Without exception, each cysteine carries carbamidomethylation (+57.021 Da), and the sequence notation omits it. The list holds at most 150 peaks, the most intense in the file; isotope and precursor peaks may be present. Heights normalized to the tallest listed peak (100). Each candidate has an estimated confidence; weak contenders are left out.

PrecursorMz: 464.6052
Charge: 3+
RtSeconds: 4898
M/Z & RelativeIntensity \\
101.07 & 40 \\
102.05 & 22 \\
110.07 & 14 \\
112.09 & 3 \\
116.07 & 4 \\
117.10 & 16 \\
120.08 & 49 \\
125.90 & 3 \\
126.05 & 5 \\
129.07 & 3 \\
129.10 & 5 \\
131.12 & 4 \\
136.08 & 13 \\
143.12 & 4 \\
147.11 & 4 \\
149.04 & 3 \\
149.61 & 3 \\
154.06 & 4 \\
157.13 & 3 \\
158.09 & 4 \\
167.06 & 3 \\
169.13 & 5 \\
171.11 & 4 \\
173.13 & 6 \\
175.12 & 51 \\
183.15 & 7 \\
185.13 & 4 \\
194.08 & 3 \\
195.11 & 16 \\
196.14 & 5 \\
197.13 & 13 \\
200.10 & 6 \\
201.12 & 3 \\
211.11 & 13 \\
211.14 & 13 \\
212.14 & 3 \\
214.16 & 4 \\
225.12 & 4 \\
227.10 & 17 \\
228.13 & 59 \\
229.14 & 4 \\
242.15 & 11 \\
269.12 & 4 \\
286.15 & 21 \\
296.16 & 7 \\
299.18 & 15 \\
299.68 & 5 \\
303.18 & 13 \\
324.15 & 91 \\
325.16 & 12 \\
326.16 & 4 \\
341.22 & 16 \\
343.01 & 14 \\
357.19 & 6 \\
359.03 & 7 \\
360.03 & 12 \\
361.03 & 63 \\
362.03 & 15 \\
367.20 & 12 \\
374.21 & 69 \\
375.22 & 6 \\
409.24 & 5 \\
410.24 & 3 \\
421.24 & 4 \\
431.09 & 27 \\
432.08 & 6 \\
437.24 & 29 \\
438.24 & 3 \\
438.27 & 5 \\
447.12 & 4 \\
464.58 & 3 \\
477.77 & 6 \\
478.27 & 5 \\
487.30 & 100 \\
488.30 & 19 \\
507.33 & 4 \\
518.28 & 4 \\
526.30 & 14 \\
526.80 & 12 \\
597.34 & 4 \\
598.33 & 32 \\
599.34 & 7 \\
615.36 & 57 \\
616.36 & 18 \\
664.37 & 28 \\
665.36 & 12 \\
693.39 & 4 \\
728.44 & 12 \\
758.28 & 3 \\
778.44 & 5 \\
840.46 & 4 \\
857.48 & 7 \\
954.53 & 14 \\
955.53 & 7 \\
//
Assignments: 101.07 = Imm-Q; 102.05 = Imm-E; 112.09 = Imm-R-NH3; 157.13 = int LA-CO; 158.09 = y1-NH3; 175.12 = y1; 183.15 = int LP-CO; 185.13 = int LA; 195.11 = int PP; 200.10 = int AQ; 211.11 = b2-NH3; 211.14 = int LP; 214.16 = int QL-CO; 227.10 = int PE; 228.13 = b2; 229.14 = b2+i; 242.15 = int QL; 286.15 = y2-NH3; 303.18 = y2; 324.15 = int PPE; 325.16 = int PPE+i; 326.16 = int PPE+2i; 341.22 = b3; 357.19 = y3-NH3; 374.21 = y3; 375.22 = y3+i; 437.24 = int LPPE; 438.24 = int LPPE+i; 438.27 = b4; 477.77 = y8(2+); 478.27 = y8(2+)+i; 487.30 = y4; 488.30 = y4+i; 526.30 = y9(2+); 526.80 = y9(2+)+i; 598.33 = y5-NH3; 615.36 = y5; 616.36 = y5+i; 664.37 = b6; 665.36 = b6+i; 728.44 = y6; 840.46 = y7-NH3; 857.48 = y7; 954.53 = y8; 955.53 = y8+i
Rank 1: VQLPPEIQLAQR
Confidence in the match: confident
Next best: none close
Molecular formula: C62H106N18O18
Monoisotopic mass: 1390.7932 Da
Bond coverage: 10 of 11
From protein: Ribosomal RNA processing protein 1 homolog A (RRP1, P56182)
Location: 5-16
Species: Homo sapiens
Order taken from the database: V1-Q2

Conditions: The sample originates from Homo sapiens. The study measures proteins newly made in response to brain-derived neurotrophic factor by combining azidohomoalanine labelling and click-chemistry enrichment (BONCAT) with SILAC (BONLAC). These runs are HEK cell experiments, analysed as BONCAT-enriched and whole-lysate samples in forward and reverse (label swap) SILAC setups, each fractionated by HILIC. Experimental condition: material: cultured cells; fraction: HILIC fraction 10. For digestion, trypsin was used. Fragment ions were generated by HCD.